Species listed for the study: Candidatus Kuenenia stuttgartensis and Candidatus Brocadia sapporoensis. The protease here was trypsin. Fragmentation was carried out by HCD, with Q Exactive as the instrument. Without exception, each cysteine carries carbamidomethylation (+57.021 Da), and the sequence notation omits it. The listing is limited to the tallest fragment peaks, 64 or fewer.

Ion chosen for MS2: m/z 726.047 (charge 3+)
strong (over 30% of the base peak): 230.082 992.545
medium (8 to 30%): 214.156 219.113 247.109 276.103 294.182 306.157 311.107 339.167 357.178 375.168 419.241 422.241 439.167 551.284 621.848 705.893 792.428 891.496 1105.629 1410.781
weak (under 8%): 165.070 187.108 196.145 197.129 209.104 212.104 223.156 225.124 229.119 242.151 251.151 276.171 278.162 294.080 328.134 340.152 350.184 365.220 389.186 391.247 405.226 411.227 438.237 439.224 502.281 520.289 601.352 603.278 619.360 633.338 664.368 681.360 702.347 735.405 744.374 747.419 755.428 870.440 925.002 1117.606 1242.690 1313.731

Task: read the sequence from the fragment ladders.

Taking the precursor at m/z 726.047 with its charge of 3+, we get a neutral mass of 2175.119 Da.

Take water plus a proton (19.018) as the start and read the y series from the C-terminus:
y2 294.182: +275.164 = perhaps F + K (order unknown)
y3 365.220: +71.038 = A
y4 422.241: +57.021 = G
y5 551.284: +129.043 = E
y6 664.368: +113.084 = L/I
y7 735.405: +71.037 = A
y8 792.428: +57.023 = G
y9 891.496: +99.068 = V
y10 992.545: +101.049 = T
y11 1105.629: +113.084 = L/I
y12 1242.690: +137.061 = H
y13 1313.731: +71.041 = A
y14 1410.781: +97.050 = P
Spacing between the final y ion and MH+: 765.35 = a gap that this step does not resolve

b series, read from the N-terminus, starting from a proton (1.007):
b2 311.107: +310.100 = perhaps M(+15.99) + Y (order unknown)
b3 439.167: +128.060 = Q

Joining the ladders at b 439.167 and y 1410.781: 327.19 = a gap that this step does not resolve

Putting the steps together: <gap 310.100>Q<gap 327.19>PAHLTVGALEGA<gap 275.164>. This is not a full sequence. L stands for leucine or isoleucine, which have the same mass.

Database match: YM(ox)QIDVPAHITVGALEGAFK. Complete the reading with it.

YM(ox) weighs 310.099, for the gap of 310.100.
IDV weighs 327.179, for the gap of 327.19.
FK weighs 275.163, for the gap of 275.164.
The whole peptide comes to 2175.103 Da, against 2175.119 measured.

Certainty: almost certain, 99%
Ion assignments:
* 197.129 = int VP
* 209.104 = int AH
* 214.156 = int QI-CO
* 219.113 = int AF
* 223.156 = int HI-CO
* 229.119 = int ID
* 242.151 = int QI
* 247.109 = b2-CH4SO
* 251.151 = int HI
* 276.103 = int M(ox)Q
* 276.171 = y2-H2O
* 294.182 = y2
* 306.157 = int PAH
* 311.107 = b2
* 357.178 = int QID
* 365.220 = y3
* 375.168 = b3-CH4SO
* 389.186 = int M(ox)QI
* 405.226 = int VPAH
* 419.241 = int PAHI
* 422.241 = y4
* 439.167 = b3
* 520.289 = int PAHIT
* 551.284 = y5
* 603.278 = b5-CH4SO
* 619.360 = int PAHITV
* 621.848 = y12^2
* 664.368 = y6
* 702.347 = b6-CH4SO
* 705.893 = y14^2
* 735.405 = y7
* 755.428 = y15^2
* 792.428 = y8
* 870.440 = b8-CH4SO
* 891.496 = y9
* 925.002 = y18-NH3^2
* 992.545 = y10
* 1105.629 = y11
* 1242.690 = y12
* 1313.731 = y13
* 1410.781 = y14